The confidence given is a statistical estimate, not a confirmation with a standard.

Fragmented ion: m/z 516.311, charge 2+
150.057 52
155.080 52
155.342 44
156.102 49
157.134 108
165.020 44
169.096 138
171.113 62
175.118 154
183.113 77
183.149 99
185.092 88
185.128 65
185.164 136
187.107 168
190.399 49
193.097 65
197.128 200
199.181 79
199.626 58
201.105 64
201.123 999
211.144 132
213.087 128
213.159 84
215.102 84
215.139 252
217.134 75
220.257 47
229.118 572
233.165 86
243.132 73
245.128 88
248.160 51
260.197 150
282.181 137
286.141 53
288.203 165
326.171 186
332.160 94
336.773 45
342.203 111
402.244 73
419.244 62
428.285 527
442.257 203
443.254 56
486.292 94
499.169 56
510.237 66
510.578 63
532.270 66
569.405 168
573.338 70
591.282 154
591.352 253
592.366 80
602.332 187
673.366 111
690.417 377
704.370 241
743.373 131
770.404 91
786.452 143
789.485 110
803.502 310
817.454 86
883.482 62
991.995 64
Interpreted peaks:
260.197 → y2
428.285 → y4
591.352 → y5
690.417 → y6
803.502 → y7
229.118 → b2
342.203 → b3
201.123 → a2
282.181 → internal PAI
332.160 → internal YPA
Ranking:
- DLLVYPAIK: near certain
Backbone bonds with an ion: 5 of 8
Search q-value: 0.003
Organism: Aquifex aeolicus
Order taken from the database: D1-L2, P6-A7, I8-K9

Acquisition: Organism(s): Aquifex aeolicus. Experimental condition: strain: VF5; material: cells; medium: SME mineral medium with thiosulfate under H2/CO2; time: late exponential phase; extract: total protein extract (5% SDS), S-Trap digestion. Enzyme used for proteolysis: trypsin. Instrument: Q Exactive, HCD.